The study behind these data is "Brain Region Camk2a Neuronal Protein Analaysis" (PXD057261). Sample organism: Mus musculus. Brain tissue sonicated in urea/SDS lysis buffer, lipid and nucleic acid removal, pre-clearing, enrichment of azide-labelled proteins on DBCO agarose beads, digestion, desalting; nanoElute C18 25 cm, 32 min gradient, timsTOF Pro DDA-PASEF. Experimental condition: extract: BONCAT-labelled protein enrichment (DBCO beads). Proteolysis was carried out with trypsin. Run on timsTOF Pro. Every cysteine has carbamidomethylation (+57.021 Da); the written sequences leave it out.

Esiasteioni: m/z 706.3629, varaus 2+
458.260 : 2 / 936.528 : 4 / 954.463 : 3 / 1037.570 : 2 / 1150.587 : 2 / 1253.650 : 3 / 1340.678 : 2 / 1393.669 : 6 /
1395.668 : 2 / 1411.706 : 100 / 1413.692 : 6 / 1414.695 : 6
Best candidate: ASSETPRPQPVDK, probability 0.90
Elemental formula: C59H98N18O22
Calculated mass: 1410.7103 Da
From protein: RING finger protein 214 (Rnf214, Q8BFU3)
Location: 542-554
Species: Mus musculus
Observed mass: 1410.711 Da
Stretches of unproven order: S3-E4, P6-Q9, P10-V11, D12-K13
Matched peaks:
m/z 458.260: y4
m/z 936.528: y8
m/z 954.463: b9
m/z 1037.570: y9
m/z 1150.587: b11
m/z 1253.650: y11
m/z 1340.678: y12